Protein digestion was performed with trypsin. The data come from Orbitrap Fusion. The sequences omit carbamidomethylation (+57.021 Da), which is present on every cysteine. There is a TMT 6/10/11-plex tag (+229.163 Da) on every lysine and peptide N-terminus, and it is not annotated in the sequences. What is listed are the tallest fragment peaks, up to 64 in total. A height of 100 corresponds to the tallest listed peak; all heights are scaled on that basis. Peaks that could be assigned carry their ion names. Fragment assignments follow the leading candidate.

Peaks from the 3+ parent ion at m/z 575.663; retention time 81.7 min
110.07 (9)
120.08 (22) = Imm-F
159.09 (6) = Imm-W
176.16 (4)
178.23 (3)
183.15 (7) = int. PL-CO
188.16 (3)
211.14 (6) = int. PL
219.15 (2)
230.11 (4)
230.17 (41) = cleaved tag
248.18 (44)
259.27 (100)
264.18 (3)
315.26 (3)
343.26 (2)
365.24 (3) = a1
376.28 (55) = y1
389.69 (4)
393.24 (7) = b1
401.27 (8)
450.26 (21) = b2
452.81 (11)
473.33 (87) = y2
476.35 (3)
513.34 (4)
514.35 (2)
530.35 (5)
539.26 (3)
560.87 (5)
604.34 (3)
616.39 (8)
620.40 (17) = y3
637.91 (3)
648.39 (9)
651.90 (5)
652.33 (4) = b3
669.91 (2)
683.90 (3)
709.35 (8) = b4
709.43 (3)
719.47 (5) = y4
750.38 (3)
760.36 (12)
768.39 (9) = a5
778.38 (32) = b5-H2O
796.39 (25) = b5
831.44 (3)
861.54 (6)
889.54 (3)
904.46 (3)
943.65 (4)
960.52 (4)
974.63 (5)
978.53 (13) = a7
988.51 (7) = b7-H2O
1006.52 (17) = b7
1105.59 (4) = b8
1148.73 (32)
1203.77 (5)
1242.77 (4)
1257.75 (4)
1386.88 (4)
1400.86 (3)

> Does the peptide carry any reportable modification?
Affirmative: oxidation on W3.

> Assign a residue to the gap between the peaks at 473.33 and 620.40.
Observed difference: 147.07. Matching residue: phenylalanine (F). Residue mass: 147.07.

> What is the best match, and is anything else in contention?
YGW[+15.9949]GSPLVFPK
Confidence: high, 90%

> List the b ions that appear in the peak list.
b1, b2, b3, b4, b5, b7 and b8.

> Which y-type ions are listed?
y1, y2, y3 and y4.

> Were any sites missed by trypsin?
Count: 0.

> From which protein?
Probable NADH-dependent butanol dehydrogenase 1 (yugJ, O05239), residues 161 to 171.